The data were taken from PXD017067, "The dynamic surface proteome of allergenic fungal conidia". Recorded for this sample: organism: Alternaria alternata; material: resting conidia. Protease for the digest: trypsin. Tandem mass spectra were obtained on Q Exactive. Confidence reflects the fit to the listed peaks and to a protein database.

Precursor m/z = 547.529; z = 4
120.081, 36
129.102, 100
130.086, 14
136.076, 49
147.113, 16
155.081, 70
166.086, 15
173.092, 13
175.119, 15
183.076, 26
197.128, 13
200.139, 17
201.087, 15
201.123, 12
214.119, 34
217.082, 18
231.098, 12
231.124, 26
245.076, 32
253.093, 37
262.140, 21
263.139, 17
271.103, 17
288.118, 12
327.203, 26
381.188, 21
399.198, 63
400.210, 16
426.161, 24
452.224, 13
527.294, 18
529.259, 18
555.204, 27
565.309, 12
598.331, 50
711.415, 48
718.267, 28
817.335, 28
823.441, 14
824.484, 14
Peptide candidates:
1. QAEDEYVKAAEEILAKHDK	good
Modified residues: none | Calculated mass: 2186.0855 Da | Explained intensity: 66% | Bonds covered: 6 of 18 | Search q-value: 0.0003 | Measured neutral mass: 2186.087 Da | Residues the ladder does not order: Q1-I13
Fragment matches:
| m/z | ion |
|---|---|
| 147.113 | y1 |
| 262.140 | y2 |
| 399.198 | y3 |
| 527.294 | y4 |
| 598.331 | y5 |
| 711.415 | y6 |
| 129.102 | y1-H2O |
| 130.086 | y1-NH3 |
| 381.188 | y3-H2O |
| 183.076 | b2-NH3 |
| 426.161 | b4-H2O |
| 555.204 | b5-H2O |
| 718.267 | b6-H2O |
| 817.335 | b7-H2O |
| 173.092 | int. AE-CO |
| 200.139 | int. KA |
| 201.087 | int. AE |
| 217.082 | int. ED-CO |
| 245.076 | int. ED |
| 253.093 | int. HD |
| 263.139 | int. YV |
| 452.224 | int. AKHD |
| 136.076 | imm. Y |